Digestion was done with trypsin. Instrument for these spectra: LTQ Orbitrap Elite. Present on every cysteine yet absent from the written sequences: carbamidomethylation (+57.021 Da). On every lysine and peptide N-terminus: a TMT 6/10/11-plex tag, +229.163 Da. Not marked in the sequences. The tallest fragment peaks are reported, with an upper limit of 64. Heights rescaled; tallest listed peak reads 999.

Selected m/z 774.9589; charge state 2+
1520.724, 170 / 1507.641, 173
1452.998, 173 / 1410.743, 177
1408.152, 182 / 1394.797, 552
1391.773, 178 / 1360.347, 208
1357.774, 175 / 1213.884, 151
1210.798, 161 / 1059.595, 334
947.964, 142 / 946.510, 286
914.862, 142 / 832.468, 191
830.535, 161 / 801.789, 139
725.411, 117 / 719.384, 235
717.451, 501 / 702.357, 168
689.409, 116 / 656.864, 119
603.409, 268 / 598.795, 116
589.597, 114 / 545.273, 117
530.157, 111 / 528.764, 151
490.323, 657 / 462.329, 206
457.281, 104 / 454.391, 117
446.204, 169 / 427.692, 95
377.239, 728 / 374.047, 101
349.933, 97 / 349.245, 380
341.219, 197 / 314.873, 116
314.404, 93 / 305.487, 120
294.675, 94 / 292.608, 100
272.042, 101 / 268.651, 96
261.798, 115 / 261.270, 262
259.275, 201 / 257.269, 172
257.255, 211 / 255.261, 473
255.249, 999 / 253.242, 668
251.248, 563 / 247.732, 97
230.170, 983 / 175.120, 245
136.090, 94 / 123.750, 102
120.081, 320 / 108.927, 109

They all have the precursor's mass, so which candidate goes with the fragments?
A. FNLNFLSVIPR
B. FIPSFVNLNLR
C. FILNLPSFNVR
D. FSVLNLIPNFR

Best fit: C
The b and y ions that match come to 2 for A, 4 for B, 10 for C and 2 for D.

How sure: secure
Ions assigned:
120.081  imm(F)
175.120  y1
230.170  tag ion
341.219  ILN internal
349.245  a1
377.239  b1
446.204  PSFN internal
462.329  a2
490.323  b2
545.273  PSFNV internal
603.409  b3
702.357  y6-NH3
717.451  b4
719.384  y6
830.535  b5
832.468  y7
946.510  y8
1059.595  y9
1357.774  b10-NH3